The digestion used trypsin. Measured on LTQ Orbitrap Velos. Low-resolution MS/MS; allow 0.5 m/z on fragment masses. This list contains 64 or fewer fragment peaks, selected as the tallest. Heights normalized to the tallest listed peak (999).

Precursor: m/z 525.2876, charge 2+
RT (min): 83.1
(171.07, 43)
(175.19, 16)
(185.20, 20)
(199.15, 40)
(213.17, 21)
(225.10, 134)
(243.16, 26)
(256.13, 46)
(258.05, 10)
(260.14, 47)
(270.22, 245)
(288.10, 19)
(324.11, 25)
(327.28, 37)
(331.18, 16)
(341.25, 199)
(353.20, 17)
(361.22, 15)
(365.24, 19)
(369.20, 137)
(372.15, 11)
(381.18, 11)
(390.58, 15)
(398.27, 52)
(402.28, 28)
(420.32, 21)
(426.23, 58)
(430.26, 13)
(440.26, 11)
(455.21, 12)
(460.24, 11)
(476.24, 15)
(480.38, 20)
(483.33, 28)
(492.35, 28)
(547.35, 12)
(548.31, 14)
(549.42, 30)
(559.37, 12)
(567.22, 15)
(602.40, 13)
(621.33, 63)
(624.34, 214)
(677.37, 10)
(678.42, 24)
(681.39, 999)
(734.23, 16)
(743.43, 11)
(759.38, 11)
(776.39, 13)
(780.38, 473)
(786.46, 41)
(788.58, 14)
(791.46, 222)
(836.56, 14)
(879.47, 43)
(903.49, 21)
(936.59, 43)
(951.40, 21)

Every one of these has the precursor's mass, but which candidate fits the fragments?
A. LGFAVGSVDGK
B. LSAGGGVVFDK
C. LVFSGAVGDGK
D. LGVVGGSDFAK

LGVVGGSDFAK, candidate D.

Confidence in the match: 99%
Explained peaks: b2+ at 171.07 | b3+ at 270.22 | a4+ or y7++ at 341.25 | b4+ at 369.20 | a5+ at 398.27 | b5+ at 426.23 | y4+ at 480.38 | b6+ at 483.33 | y5-H2O+ at 549.42 | y6+ at 624.34 | y7+ at 681.39 | y8+ at 780.38 | y9+ at 879.47 | b10+ at 903.49 | y10+ at 936.59